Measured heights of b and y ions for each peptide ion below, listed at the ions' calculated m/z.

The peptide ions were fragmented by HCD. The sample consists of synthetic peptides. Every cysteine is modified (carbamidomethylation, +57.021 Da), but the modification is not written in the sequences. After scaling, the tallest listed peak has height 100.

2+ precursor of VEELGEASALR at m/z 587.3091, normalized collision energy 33
175.119 ... 9 "y1"
229.118 ... 78 "b2"
288.203 ... 3 "y2"
358.161 ... 41 "b3"
359.240 ... 5 "y3"
408.732 ... 2 "y8 2+"
446.272 ... 15 "y4"
471.245 ... 2 "b4"
517.309 ... 35 "y5"
646.352 ... 15 "y6"
703.373 ... 100 "y7"
816.457 ... 43 "y8"
945.500 ... 52 "y9"
1074.543 ... 9 "y10"

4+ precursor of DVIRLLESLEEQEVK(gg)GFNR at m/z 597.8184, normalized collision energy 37
175.119 ... 9 "y1"
215.103 ... 16 "b2"
242.648 ... 5 "b4 2+"
289.162 ... 11 "y2"
299.190 ... 3 "b5 2+"
368.198 ... 10 "y5 2+"
417.733 ... 5 "y6 2+"
436.230 ... 11 "y3"
484.288 ... 28 "b4"
493.252 ... 100 "y4"
546.283 ... 2 "y8 2+"
597.372 ... 30 "b5"
610.805 ... 2 "y9 2+"
675.326 ... 4 "y10 2+"
687.696 ... 3 "y16 3+"
710.456 ... 22 "b6"
735.390 ... 62 "y5"
834.458 ... 37 "y6"
839.499 ... 28 "b7"
926.531 ... 27 "b8"
963.501 ... 36 "y7"
1039.615 ... 5 "b9"
1091.559 ... 18 "y8"
1168.657 ... 4 "b10"
1220.602 ... 10 "y9"
1349.644 ... 5 "y10"

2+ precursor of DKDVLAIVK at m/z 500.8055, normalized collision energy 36
147.113 ... 100 "y1"
244.129 ... 34 "b2"
246.181 ... 95 "y2"
359.156 ... 54 "b3"
359.265 ... 36 "y3"
430.302 ... 44 "y4"
443.292 ... 16 "y8 2+"
458.225 ... 17 "b4"
543.386 ... 39 "y5"
571.309 ... 15 "b5"
642.346 ... 40 "b6"
642.455 ... 33 "y6"
755.430 ... 14 "b7"
757.482 ... 81 "y7"

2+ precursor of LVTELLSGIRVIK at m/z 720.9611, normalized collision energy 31
147.113 ... 32 "y1"
213.160 ... 51 "b2"
260.197 ... 12 "y2"
314.207 ... 13 "b3"
443.250 ... 26 "b4"
499.840 ... 13 "y9 2+"
515.366 ... 13 "y4"
541.832 ... 9 "b10 2+"
556.334 ... 28 "b5"
564.361 ... 9 "y10 2+"
614.885 ... 93 "y11 2+"
628.450 ... 8 "y5"
664.419 ... 14 "y12 2+"
669.418 ... 7 "b6"
685.472 ... 43 "y6"
772.504 ... 100 "y7"
885.588 ... 95 "y8"
998.672 ... 38 "y9"
1082.657 ... 10 "b10"
1127.715 ... 25 "y10"
1181.725 ... 14 "b11"
1228.762 ... 61 "y11"
1294.809 ... 12 "b12"

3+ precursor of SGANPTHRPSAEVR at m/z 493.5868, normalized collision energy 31
145.061 ... 14 "b2"
175.119 ... 5 "y1"
216.098 ... 11 "b3"
274.187 ... 15 "y2"
330.141 ... 5 "b4"
407.730 ... 4 "y7 2+"
411.204 ... 2 "b8 2+"
476.260 ... 10 "y8 2+"
526.783 ... 7 "y9 2+"
575.310 ... 100 "y10 2+"
603.286 ... 3 "b12 2+"
632.331 ... 30 "y11 2+"
658.352 ... 6 "y6"
667.850 ... 14 "y12 2+"
696.361 ... 9 "y13 2+"

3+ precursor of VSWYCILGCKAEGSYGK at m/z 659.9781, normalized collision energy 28
147.113 ... 8 "y1"
187.108 ... 18 "b2"
204.134 ... 12 "y2"
367.198 ... 5 "y3"
373.187 ... 4 "b3"
420.217 ... 1 "y8 2+"
500.232 ... 3 "y9 2+"
511.251 ... 9 "y5"
528.743 ... 19 "y10 2+"
536.250 ... 2 "b4"
585.285 ... 19 "y11 2+"
640.294 ... 7 "y6"
641.827 ... 19 "y12 2+"
711.331 ... 12 "y7"
721.842 ... 73 "y13 2+"
803.374 ... 100 "y14 2+"
839.426 ... 6 "y8"
887.900 ... 5 "b15 2+"
896.413 ... 62 "y15 2+"
939.929 ... 68 "y16 2+"
999.456 ... 5 "y9"
1056.478 ... 26 "y10"
1169.562 ... 16 "y11"
1282.646 ... 7 "y12"
1442.677 ... 4 "y13"

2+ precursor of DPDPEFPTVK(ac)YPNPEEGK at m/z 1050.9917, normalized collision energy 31
204.134 ... 10 "y2"
213.087 ... 21 "b2"
328.114 ... 29 "b3"
333.177 ... 5 "y3"
425.167 ... 3 "b4"
554.209 ... 24 "b5"
559.272 ... 41 "y5"
700.856 ... 11 "y12 2+"
701.278 ... 27 "b6"
770.368 ... 100 "y7"
774.391 ... 6 "y13 2+"
887.438 ... 10 "y15 2+"
933.431 ... 42 "y8"
1103.537 ... 31 "y9"
1202.605 ... 6 "y10"
1303.653 ... 11 "y11"
1400.706 ... 76 "y12"
1547.774 ... 11 "y13"

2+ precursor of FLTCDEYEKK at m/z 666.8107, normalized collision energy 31
147.113 ... 10 "y1"
261.160 ... 33 "b2"
275.208 ... 17 "y2"
362.207 ... 7 "b3"
404.250 ... 6 "y3"
486.211 ... 8 "y7 2+"
536.734 ... 41 "y8 2+"
567.314 ... 8 "y4"
593.276 ... 15 "y9 2+"
637.265 ... 1 "b5"
696.356 ... 12 "y5"
811.383 ... 19 "y6"
971.414 ... 34 "y7"
1072.462 ... 100 "y8"
1185.546 ... 8 "y9"

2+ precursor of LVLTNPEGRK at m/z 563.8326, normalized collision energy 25
147.113 ... 4 "y1"
213.160 ... 59 "b2"
326.244 ... 16 "b3"
350.690 ... 6 "y6 2+"
360.235 ... 6 "y3"
401.214 ... 15 "y7 2+"
427.292 ... 9 "b4"
457.756 ... 100 "y8 2+"
489.278 ... 2 "y4"
507.291 ... 19 "y9 2+"
541.334 ... 9 "b5"
586.331 ... 62 "y5"
700.374 ... 30 "y6"
801.421 ... 45 "y7"
914.505 ... 53 "y8"
980.552 ... 1 "b9"
1013.574 ... 2 "y9"

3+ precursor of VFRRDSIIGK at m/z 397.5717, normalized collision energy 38
147.113 ... 23 "y1"
204.134 ... 20 "y2"
247.144 ... 2 "b2"
280.177 ... 8 "b4 2+"
317.218 ... 4 "y3"
337.690 ... 100 "b5 2+"
381.206 ... 71 "b6 2+"
403.245 ... 3 "b3"
437.748 ... 17 "b7 2+"
494.290 ... 3 "b8 2+"
522.801 ... 3 "b9 2+"
761.405 ... 4 "b6"
874.489 ... 3 "b7"